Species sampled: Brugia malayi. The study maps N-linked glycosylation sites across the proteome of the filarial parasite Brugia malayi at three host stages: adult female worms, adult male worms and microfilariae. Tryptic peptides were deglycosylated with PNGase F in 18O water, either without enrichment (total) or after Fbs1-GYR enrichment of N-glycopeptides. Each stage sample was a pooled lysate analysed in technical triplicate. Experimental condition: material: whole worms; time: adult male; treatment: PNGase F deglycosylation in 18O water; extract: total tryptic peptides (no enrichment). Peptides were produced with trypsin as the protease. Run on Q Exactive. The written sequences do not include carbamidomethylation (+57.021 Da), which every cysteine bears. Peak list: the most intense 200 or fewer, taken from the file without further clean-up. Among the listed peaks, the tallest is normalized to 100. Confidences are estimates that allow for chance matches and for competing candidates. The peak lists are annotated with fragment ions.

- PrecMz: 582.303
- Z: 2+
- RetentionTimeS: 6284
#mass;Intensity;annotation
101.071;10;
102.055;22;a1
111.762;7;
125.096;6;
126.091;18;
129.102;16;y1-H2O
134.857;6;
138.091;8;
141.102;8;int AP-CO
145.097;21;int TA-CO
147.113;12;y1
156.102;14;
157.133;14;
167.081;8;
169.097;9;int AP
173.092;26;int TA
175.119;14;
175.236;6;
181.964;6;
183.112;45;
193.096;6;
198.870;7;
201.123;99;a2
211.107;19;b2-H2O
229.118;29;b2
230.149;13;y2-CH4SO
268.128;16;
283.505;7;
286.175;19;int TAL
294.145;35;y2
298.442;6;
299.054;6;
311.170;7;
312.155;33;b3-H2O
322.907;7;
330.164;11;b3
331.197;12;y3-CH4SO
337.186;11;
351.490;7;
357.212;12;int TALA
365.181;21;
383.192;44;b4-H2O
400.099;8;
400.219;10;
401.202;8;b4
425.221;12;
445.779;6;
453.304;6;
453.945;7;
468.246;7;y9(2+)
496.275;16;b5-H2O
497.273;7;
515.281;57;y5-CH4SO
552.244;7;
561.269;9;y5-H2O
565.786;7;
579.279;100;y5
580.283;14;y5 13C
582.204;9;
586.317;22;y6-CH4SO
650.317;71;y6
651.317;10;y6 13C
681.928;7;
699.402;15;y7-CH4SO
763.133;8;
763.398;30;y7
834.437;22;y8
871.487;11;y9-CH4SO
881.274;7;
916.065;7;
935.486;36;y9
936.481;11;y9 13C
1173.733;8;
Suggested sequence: EVTALAPSTM[Oxidation]K (0.99)
Modifications: oxidation on M10 | Elemental formula: C49H86N12O18S | Calculated monoisotopic mass: 1162.5904 Da | Intensity explained: 70% | Bonds covered: 7 of 10 | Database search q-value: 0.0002 | Organism: Brugia malayi | Observed mass: 1162.591 Da | Residues whose order the peaks leave open: E1-V2, P7-T9